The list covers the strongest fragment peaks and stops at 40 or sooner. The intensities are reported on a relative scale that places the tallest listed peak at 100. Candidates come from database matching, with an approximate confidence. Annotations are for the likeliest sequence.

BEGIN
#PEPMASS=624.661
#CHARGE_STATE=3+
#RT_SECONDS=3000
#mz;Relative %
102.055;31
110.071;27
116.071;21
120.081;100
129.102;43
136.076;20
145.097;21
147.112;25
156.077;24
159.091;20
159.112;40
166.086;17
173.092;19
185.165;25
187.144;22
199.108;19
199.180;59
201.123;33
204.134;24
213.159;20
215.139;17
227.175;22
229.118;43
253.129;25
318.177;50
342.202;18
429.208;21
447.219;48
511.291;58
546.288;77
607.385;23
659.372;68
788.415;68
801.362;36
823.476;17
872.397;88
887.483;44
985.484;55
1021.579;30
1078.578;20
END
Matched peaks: y1 = 147.112, y2 = 204.134, y3 = 318.177, y4 = 447.219, y5 = 546.288, y6 = 659.372, y7 = 788.415, y8 = 887.483, b7 = 801.362, b8 = 872.397, b9 = 985.484, y1-H2O = 129.102, y4-H2O = 429.208, int. IV-CO = 185.165, int. EV-CO = 201.123, int. IV = 213.159, int. EV = 229.118, int. IVE = 342.202, immonium E = 102.055
Leading candidate: KEEVGEEAIVELVENGK (near certain)
Bonds covered: 10 of 16 | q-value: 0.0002 | Source protein: Myosin-9 (MYH9, P35579) | Location: 47-63 | Species: Homo sapiens | Precursor neutral mass: 1870.961 Da | Termini: one end was not made by the enzyme | Residues the ladder does not order: K1-E7

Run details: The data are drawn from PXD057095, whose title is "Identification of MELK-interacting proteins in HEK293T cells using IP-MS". The sample derives from Homo sapiens. The sample: strain: HEK293T; material: cell lysate; extract: anti-FLAG immunoprecipitate, 3×FLAG peptide eluate; time: 48 h after transfection. The protein sample was treated with trypsin for digestion. Tandem mass spectra were obtained on Q Exactive HF by means of HCD fragmentation.